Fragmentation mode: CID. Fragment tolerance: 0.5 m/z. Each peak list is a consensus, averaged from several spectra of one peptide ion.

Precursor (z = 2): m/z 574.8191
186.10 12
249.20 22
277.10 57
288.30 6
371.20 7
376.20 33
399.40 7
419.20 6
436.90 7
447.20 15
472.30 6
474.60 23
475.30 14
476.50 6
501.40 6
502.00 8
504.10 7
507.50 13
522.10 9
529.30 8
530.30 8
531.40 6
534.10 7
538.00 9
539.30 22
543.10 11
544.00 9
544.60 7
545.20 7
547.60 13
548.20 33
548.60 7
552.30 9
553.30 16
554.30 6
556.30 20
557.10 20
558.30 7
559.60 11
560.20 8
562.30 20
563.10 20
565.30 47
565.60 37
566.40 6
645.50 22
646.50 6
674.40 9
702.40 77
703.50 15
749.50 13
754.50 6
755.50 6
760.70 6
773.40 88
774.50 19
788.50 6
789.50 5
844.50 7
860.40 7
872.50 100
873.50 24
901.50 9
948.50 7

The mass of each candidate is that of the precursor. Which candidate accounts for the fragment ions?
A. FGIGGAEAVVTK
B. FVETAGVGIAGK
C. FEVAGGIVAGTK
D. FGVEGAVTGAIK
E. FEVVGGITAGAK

FEVAGGIVAGTK (C). Matches (b and y ions) = 6 for A, 5 for B, 14 for C, 2 for D and 11 for E.

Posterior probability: 0.99
Fragment assignments:
mz,ion
475.30,y(5)
645.50,y(7)
702.40,y(8)
773.40,y(9)
872.50,y(10)
436.90,y(10)++
501.40,y(11)++
277.10,b(2)
447.20,b(4)
504.10,b(5)
674.40,b(7)
844.50,b(9)
901.50,b(10)
249.20,a(2)
419.20,a(4)
376.20,y(4) or b(3)
565.60,precursor-H2O++
646.50,y(7) isotope
703.50,y(8) isotope
774.50,y(9) isotope
873.50,y(10) isotope